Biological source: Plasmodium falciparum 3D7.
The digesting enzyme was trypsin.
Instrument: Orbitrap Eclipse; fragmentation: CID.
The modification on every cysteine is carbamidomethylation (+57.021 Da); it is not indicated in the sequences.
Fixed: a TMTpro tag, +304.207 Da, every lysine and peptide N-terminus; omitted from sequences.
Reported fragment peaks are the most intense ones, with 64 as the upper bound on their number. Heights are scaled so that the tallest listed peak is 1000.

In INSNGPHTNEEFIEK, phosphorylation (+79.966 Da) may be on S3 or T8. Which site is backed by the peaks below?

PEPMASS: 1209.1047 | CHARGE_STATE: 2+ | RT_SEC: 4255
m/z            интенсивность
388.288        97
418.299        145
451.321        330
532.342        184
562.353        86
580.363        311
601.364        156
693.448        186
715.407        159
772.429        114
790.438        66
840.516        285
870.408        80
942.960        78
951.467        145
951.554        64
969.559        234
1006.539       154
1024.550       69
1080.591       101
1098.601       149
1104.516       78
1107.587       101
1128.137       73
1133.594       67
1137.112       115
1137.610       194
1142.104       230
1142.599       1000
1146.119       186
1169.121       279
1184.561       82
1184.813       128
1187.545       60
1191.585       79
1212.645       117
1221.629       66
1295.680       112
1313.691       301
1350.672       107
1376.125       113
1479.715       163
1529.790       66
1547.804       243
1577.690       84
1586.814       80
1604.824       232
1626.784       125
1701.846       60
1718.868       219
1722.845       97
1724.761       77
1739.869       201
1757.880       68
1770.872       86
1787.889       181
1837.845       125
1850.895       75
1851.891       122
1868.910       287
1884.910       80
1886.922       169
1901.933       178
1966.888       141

Judged by y8 at 1313.691, y10 at 1547.804 and y11 at 1604.824, the fit is to S3 and not to T8. INS(ph)NGPHTNEEFIEK, modified at S3.

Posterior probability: 0.99
Fragment annotation:
451.321 y1
580.363 y2
693.448 y3
840.516 y4
969.559 y5
1098.601 y6
1212.645 y7
1313.691 y8
1547.804 y10
1604.824 y11
1718.868 y12
418.299 b1
532.342 b2
870.408 b5
1104.516 b7
1577.690 b11
1724.761 b12
1837.845 b13
1966.888 b14
562.353 y2-H2O
951.554 y5-H2O
1080.591 y6-H2O
1295.680 y8-H2O
1529.790 y10-H2O
1586.814 y11-H2O
1701.846 y12-NH3
1787.889 y13-H3PO4
1901.933 y14-H3PO4
951.467 y14-H3PO4++
601.364 b3-H3PO4
715.407 b4-H3PO4
772.429 b5-H3PO4
1006.539 b7-H3PO4
1107.587 b8-H3PO4
1187.545 b8-H2O
1221.629 b9-H3PO4
1350.672 b10-H3PO4
1479.715 b11-H3PO4
1626.784 b12-H3PO4
1739.869 b13-H3PO4
1868.910 b14-H3PO4